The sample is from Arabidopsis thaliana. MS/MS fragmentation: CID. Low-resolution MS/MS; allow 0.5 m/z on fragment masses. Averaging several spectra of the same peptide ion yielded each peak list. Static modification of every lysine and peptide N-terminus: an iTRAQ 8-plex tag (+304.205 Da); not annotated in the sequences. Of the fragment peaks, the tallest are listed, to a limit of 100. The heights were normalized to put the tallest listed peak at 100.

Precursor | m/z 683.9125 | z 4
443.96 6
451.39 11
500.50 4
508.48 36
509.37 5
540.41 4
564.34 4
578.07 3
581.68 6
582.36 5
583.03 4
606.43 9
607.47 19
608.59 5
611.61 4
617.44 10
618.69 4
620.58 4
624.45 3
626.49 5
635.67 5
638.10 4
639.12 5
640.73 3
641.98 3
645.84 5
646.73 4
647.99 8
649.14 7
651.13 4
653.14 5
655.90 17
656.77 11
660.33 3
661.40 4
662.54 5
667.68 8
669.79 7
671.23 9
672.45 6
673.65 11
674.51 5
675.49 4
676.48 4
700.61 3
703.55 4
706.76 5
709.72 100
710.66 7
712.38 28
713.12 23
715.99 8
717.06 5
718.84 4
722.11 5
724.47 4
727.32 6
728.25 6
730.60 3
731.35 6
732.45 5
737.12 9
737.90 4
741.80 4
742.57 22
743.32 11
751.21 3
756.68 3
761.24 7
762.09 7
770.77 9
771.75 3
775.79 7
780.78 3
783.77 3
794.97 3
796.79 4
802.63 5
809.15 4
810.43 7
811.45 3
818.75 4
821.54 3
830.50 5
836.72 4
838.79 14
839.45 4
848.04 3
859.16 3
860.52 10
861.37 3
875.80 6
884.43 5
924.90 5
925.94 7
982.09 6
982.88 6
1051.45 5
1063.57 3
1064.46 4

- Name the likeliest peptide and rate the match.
  LPLRNEAIVIPTQVNYVGK (secure, 99%)

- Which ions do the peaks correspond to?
  451.39 [y1]; 508.48 [y2]; 607.47 [y3]; 770.77 [y4]; 606.43 [b8²⁺]; 712.38 [y10²⁺ or b10²⁺]; 509.37 [y2 iso1]; 608.59 [y3 iso1]; 771.75 [y4 iso1]